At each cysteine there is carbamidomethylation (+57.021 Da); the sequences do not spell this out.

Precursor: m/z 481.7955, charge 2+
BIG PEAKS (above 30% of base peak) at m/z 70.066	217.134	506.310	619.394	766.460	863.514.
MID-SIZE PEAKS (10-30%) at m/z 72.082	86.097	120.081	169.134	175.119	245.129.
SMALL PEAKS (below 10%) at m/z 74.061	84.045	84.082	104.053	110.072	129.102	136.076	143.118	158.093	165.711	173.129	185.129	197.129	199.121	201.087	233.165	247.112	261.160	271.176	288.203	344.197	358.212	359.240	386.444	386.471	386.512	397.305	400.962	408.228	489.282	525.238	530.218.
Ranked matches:
1. VPFLFALR	0.99
Molecular formula: C49H75N11O9 | Error: +1.6 ppm | Intensity explained: 95% | Backbone bonds with an ion: 7 of 7 | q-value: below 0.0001 | Source protein: ABC transporter permease (FUT82_09550, A0A0B7GY95) | Neutral mass: 961.576 Da | Stretches of unproven order: none
Interpreted peaks:
  70.07 imm(P)
  72.08 imm(V)
  86.10 imm(L/I)
  120.08 imm(F)
  158.09 y1-NH3
  169.13 a2
  175.12 y1
  185.13 internal AL
  197.13 b2
  217.13 internal PF-CO
  233.17 internal FL-CO
  245.13 internal PF
  261.16 internal FL
  271.18 y2-NH3
  288.20 y2
  344.20 b3
  358.21 internal PFL
  359.24 y3
  408.23 internal FLF
  489.28 y4-NH3
  506.31 y4
  619.39 y5
  766.46 y6
  863.51 y7

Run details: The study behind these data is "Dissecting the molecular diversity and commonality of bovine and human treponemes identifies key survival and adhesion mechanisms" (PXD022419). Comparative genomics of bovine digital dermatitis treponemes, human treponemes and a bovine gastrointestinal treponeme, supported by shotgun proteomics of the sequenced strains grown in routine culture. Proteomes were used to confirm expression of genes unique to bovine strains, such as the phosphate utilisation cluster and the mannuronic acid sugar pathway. Sample details: organism: Treponema phagedenis; material: cell pellet. Proteolytic enzyme: trypsin. Which instrument? Q Exactive.